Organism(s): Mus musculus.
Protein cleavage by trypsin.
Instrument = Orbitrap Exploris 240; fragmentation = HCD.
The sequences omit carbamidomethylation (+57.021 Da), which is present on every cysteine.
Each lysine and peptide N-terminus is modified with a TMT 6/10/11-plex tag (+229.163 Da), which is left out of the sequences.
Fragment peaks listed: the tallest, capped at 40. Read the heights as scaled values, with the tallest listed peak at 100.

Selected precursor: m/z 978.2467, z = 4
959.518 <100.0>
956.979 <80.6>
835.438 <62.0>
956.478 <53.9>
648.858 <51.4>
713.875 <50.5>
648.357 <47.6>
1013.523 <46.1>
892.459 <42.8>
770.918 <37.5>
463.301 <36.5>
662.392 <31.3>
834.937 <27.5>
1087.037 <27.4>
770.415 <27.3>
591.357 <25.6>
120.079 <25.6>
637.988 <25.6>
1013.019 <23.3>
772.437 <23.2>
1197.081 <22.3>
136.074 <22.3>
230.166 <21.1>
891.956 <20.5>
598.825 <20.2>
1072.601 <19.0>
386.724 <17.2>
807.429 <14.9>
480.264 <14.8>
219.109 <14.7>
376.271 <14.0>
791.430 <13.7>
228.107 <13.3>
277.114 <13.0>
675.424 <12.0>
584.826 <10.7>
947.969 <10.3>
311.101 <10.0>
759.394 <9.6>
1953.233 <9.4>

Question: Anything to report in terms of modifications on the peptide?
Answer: Yes - oxidation on M17.

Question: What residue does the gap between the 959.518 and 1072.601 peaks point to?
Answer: Here the gap is 113.083, a match for leucine or isoleucine (L/I) with its residue mass of 113.084.

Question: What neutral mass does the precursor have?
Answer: Result 3908.958 Da; calc: (m/z − 1.00728) × 4.

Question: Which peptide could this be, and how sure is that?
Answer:
  SAIRDNNPVVMLENELM(+15.99)YGVAFELPAEAQSK, 99%

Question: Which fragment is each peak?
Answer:
120.079  F immonium
136.074  Y immonium
219.109  internal-AF
230.166  intact tag
277.114  internal-FE
311.101  internal-M(+15.99)Y
376.271  y1
386.724  b5(2+)
463.301  y2
480.264  y7(2+)
591.357  y3
598.825  b9(2+)
648.357  b10(2+)
648.858  b10(2+) iso1
662.392  y4
713.875  b11(2+)
770.415  b12(2+)
770.918  b12(2+) iso1
772.437  b5
791.430  y5
834.937  b13(2+)
891.956  b14(2+)
892.459  b14(2+) iso1
947.969  b15-17(2+)
956.478  b15(2+)
956.979  b15(2+) iso1
959.518  y7
1013.019  b16(2+)
1013.523  b16(2+) iso1
1072.601  y8

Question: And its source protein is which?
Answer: Pyruvate dehydrogenase E1 component subunit beta, mitochondrial (Pdhb, Q9D051), residues 189 to 219.